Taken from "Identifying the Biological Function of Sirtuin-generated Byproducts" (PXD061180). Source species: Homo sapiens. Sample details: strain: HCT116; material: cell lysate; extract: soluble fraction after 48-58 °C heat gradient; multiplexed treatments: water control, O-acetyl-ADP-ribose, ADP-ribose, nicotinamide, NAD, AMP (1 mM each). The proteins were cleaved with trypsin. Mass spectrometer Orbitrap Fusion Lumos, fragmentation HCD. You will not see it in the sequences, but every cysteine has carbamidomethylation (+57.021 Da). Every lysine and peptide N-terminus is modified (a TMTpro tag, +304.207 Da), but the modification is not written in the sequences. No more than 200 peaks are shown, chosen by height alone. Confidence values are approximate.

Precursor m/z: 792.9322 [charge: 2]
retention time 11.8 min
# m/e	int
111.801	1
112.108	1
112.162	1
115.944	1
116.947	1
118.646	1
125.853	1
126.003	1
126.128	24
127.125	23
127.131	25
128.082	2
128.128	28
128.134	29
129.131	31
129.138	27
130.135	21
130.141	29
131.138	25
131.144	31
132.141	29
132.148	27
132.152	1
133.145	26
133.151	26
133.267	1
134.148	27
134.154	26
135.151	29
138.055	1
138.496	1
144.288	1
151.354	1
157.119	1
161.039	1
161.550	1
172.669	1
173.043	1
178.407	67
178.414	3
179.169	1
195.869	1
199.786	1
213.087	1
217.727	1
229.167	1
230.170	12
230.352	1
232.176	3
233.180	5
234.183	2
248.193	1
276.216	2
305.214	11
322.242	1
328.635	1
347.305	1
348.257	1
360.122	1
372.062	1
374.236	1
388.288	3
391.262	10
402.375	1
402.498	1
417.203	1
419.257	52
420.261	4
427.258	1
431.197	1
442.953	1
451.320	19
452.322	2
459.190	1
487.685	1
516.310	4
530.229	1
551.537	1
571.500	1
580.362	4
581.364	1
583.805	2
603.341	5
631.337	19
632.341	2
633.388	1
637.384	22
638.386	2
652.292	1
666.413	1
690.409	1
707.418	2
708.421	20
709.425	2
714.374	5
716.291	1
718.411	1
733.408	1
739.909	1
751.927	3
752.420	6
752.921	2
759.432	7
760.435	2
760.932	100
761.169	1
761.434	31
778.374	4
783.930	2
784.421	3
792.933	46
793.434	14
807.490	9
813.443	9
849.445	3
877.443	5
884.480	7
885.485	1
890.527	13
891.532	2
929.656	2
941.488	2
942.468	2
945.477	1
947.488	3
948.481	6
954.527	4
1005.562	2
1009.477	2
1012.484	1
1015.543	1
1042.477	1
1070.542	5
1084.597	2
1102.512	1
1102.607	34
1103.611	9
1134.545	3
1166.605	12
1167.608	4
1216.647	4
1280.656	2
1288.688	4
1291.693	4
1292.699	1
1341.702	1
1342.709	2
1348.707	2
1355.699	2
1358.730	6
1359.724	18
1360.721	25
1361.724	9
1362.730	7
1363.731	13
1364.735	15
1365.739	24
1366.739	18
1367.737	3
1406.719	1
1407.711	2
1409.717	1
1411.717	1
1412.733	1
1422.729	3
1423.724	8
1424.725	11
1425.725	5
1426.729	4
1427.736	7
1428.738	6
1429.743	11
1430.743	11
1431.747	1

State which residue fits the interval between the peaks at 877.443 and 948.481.
The peaks are 71.038 apart, matching alanine (A) with residue mass 71.037.

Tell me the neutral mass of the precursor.
1583.850 Da, which is the difference m/z − 1.00728 multiplied by 2.

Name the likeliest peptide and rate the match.
NPDM[Oxidation]VAGEK
P(correct): 99%

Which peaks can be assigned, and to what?
y1 451.320
y2 580.362
y3 637.384
y4 708.421
y5 807.490
y6 954.527
y8 1166.605
y8 2+ 583.805
b1 419.257
b2 516.310
b3 631.337
b4 778.374
b5 877.443
b6 948.481
b8 1134.545
y4-H2O 690.409
y6-CH4SO 890.527
y8-CH4SO 1102.607
b4-CH4SO 714.374
b5-CH4SO 813.443
b6-CH4SO 884.480
b8-CH4SO 1070.542
a1 391.262
a3 603.341
a5 849.445
precursor-CH4SO 2+ 760.932
precursor-H2O 2+ 783.930
precursor-NH3 2+ 784.421
precursor 2+ 792.933
int. PDM[Oxidation] 360.122
int. PDM[Oxidation]V 459.190
int. PDM[Oxidation]VA 530.229
intact tag 305.214
reporter 126.128
reporter 127.125
reporter 127.131
reporter 128.128
reporter 128.134
reporter 129.131
reporter 129.138
reporter 130.135
reporter 130.141
reporter 131.138
reporter 131.144
reporter 132.141
reporter 132.148
reporter 132.152
reporter 133.145
reporter 133.151
reporter 134.148
reporter 134.154
reporter 135.151
b1 isotope 420.261
y1 isotope 452.322
y2 isotope 581.364
b3 isotope 632.341
y3 isotope 638.386
y4 isotope 709.425
precursor-CH4SO 2+ isotope 761.434
precursor 2+ isotope 793.434
b6-CH4SO isotope 885.485
y6-CH4SO isotope 891.532
y8-CH4SO isotope 1103.611
y8 isotope 1167.608

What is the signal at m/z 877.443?
What appears at m/z 877.443 is b5, namely the first 5 residues (NPDMV), charge 1+.

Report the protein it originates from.
Eukaryotic translation initiation factor 2 subunit 2 (EIF2S2, P20042), residues 191 to 199.

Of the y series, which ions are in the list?
y1, y2, y3, y4, y5, y6 and y8.